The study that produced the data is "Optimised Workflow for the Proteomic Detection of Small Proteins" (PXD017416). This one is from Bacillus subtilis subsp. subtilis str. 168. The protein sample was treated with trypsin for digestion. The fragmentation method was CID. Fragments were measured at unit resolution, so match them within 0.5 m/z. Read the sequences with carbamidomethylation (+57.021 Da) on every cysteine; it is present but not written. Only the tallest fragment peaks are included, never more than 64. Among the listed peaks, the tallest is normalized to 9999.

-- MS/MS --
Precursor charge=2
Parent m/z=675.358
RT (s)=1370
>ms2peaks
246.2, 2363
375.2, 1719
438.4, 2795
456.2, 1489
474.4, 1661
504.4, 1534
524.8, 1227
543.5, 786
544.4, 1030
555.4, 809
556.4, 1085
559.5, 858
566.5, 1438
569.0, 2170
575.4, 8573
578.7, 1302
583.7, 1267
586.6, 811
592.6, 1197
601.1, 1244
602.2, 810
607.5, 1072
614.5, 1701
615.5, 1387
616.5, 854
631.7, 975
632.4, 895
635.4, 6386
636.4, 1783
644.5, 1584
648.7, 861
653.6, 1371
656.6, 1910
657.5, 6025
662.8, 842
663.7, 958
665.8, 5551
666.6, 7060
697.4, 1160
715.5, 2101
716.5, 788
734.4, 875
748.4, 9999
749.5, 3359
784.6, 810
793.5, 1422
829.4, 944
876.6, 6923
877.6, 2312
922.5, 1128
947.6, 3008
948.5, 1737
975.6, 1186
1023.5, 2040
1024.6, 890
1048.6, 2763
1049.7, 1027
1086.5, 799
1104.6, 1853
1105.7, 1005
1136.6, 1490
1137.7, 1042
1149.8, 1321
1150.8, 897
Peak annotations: 246.2 [y2 +AR]; 504.4 [y4 +EE]; 635.4 [y5 +M]; 748.4 [y6 +I]; 876.6 [y7 +K]; 947.6 [y8 +A]; 1048.6 [y9 +T]; 524.8 [y9++]; 1149.8 [y10 +T]; 575.4 [y10++]; 474.4 [b5]; 715.5 [b7 +KI]; 975.6 [b9 +ME]; 1104.6 [b10 +E]; 697.4 [b7-H2O]; 1086.5 [b10-H2O]; 375.2 [y3 or a4]; 666.6 [parent-H2O++]; 636.4 [y5 13C]; 716.5 [b7 13C]; 749.5 [y6 13C]; 877.6 [y7 13C]; 948.5 [y8 13C]; 1049.7 [y9 13C]; 1105.7 [b10 13C]; 1150.8 [y10 13C]
Possible sequences: {"SLTTAKIMEEAR": "99%"}
Modified residues: none | Elemental formula: C56H100N16O20S | Calculated mass: 1348.7021 Da | Matched intensity: 57% | Cleavages seen: 9 of 11 | Protein's organism: Bacillus subtilis | Observed mass: 1348.701 Da